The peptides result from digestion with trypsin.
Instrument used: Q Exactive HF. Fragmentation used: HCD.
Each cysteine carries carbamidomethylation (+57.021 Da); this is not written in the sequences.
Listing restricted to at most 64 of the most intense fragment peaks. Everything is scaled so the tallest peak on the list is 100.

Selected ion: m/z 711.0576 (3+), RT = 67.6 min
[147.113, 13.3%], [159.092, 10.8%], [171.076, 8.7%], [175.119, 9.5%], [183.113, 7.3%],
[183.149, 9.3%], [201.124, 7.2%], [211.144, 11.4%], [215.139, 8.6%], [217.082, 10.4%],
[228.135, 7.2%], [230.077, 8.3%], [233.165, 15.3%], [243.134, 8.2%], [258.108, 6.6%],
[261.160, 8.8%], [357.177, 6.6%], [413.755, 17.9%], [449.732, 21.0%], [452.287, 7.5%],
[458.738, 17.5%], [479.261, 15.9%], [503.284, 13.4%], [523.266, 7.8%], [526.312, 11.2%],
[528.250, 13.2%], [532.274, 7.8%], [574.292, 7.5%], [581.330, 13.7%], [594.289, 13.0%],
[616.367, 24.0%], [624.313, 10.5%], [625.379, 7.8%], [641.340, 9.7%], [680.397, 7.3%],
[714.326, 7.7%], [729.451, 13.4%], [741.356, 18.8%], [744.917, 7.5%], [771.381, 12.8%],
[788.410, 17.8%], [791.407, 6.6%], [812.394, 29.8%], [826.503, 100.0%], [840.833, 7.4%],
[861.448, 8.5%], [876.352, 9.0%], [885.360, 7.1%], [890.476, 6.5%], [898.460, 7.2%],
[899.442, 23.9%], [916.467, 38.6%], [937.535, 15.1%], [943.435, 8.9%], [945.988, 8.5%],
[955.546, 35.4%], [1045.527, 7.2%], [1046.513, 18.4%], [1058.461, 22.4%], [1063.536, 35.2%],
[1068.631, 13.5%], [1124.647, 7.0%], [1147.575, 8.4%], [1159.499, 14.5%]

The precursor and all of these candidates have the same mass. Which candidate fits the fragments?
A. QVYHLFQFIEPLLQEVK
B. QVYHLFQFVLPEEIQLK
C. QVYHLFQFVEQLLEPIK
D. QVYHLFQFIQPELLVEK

Candidate A, QVYHLFQFIEPLLQEVK. How many b and y ions does each candidate match? 15 for A, 10 for B, 10 for C and 11 for D.

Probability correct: 99%
Interpreted peaks: y1 147.113, y4 503.284, y5 616.367, y6 729.451, y7 826.503, y7++ 413.755, y8 955.546, y9 1068.631, b2 228.135, b5 641.340, b6 788.410, b7 916.467, b7++ 458.738, b8 1063.536, b8++ 532.274, y8-H2O 937.535, b5-NH3 624.313, b6-NH3 771.381, b7-H2O 898.460, b7-NH3 899.442, b7-H2O++ 449.732, b8-H2O 1045.527, b8-NH3 1046.513, b8-H2O++ 523.266, internal-PL-CO 183.149, internal-PL 211.144, internal-IE-CO 215.139, internal-LF-CO 233.165, internal-IE 243.134, internal-QE 258.108, internal-LF 261.160, internal-QEV 357.177, internal-PLLQ 452.287, internal-PLLQE 581.330, internal-PLLQEV 680.397